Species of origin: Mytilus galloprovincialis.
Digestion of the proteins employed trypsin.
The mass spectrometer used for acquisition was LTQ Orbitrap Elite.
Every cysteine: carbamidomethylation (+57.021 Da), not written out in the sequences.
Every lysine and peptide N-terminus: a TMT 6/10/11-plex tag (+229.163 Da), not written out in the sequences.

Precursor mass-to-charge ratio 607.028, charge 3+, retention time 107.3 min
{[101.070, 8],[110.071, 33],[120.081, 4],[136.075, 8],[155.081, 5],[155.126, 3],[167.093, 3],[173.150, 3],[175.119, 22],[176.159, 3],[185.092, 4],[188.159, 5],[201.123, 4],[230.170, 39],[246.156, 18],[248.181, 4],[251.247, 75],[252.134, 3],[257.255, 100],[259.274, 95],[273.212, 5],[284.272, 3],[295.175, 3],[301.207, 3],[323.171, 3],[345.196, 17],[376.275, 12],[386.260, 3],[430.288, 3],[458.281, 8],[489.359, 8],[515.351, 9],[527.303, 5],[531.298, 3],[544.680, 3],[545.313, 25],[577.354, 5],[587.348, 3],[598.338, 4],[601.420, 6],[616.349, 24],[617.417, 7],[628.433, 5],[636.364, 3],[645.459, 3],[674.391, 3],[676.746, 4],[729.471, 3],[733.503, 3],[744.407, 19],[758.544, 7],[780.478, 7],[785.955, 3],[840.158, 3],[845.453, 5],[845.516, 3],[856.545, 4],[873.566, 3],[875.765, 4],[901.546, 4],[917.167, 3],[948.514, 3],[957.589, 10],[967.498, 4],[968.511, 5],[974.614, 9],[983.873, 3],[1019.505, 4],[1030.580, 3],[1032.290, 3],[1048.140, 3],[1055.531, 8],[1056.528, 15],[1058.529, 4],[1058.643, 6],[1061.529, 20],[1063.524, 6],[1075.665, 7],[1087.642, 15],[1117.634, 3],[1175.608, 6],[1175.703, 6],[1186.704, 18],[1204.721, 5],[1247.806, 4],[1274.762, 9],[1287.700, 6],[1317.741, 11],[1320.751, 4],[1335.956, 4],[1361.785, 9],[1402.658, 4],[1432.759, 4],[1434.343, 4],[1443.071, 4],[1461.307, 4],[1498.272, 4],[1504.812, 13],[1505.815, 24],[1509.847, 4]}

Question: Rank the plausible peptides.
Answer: DLSAQTTDLIKR
ID confidence: very high, 99%

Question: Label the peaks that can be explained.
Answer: imm. Q = 101.07; y1 = 175.12; whole tag = 230.17; b1 = 345.20; a2 = 430.29; b2 = 458.28; y2-17 = 515.35; b3-18 = 527.30; b3 = 545.31; b4-18 = 598.34; b4 = 616.35; y3-17 = 628.43; y3 = 645.46; b5 = 744.41; y4 = 758.54; b6 = 845.45; y5-17 = 856.55; y5 = 873.57; y6-17 = 957.59; y6 = 974.61; y7-17 = 1058.64; b8 = 1061.53; y7 = 1075.67; y8-17 = 1186.70; y9 = 1274.76; b10 = 1287.70; y10 = 1361.79

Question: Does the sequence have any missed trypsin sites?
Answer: 1 found, after K11.

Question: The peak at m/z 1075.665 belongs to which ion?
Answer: Ion: y7. m/z: 1075.665. Corresponds to the last 7 residues (TTDLIKR), charge 1+.

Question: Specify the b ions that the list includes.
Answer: b1, b2, b3, b4, b5, b6, b8 and b10.